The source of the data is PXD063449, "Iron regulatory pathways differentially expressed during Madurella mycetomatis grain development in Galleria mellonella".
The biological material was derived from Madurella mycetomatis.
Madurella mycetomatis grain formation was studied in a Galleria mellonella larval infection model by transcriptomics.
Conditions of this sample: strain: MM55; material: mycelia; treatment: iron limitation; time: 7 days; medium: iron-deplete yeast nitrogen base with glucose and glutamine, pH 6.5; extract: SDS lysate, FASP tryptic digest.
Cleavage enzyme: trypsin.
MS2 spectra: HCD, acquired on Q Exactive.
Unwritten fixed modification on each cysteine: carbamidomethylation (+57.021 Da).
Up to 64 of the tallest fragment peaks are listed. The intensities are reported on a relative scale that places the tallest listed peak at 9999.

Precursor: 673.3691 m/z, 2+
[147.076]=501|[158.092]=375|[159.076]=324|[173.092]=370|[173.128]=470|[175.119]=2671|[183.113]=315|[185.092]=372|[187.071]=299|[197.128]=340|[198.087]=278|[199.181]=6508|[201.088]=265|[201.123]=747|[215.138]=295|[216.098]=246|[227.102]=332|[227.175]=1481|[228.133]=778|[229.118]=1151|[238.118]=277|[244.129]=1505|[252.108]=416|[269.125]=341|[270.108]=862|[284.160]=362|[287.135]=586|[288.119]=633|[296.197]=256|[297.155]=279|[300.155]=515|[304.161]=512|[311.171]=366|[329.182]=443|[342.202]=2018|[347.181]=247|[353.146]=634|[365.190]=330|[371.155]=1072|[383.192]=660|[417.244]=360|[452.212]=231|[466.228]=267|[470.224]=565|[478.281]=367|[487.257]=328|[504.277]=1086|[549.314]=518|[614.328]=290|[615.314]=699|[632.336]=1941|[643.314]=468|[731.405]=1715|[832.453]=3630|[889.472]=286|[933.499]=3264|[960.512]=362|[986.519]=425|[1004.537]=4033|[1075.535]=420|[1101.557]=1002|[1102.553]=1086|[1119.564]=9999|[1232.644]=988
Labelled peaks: y(1) +R = 175.119; y(2) +E = 304.161; y(3) +I = 417.244; y(4) +S = 504.277; y(5) +Q = 632.336; y(6) +V = 731.405; y(7) +T = 832.453; y(8) +T = 933.499; y(9) +A = 1004.537; y(10) +D = 1119.564; y(11) +I = 1232.644; b(2) +II = 227.175; b(3) +D = 342.202; y(1)-NH3 = 158.092; y(2)-NH3 = 287.135; y(5)-H2O = 614.328; y(5)-NH3 = 615.314; y(9)-H2O = 986.519; y(10)-H2O = 1101.557; a(2) = 199.181; int DA-CO = 159.076; int AT = 173.092; int TV-CO = 173.128; int TV-H2O = 183.113; int DA = 187.071; int QS-H2O = 198.087; int TV = 201.123; int QS = 216.098; int VQ = 228.133; int ID = 229.118; int DAT-H2O = 270.108; int DAT = 288.119; int IDA = 300.155; int TVQ-H2O = 311.171; int TVQ = 329.182; y(10)-H2O M+1 = 1102.553
Interpretation: IIDATTVQSIER (prob. 99%)
Mods: none | Molecular formula: C57H100N16O21 | Intensity explained: 81% | Bond coverage: 11 of 11 | Source protein: Coatomer subunit gamma (MMYC01_200801, A0A175WG01) | Observed mass: 1344.724 Da | Order not fixed by the main ion series: none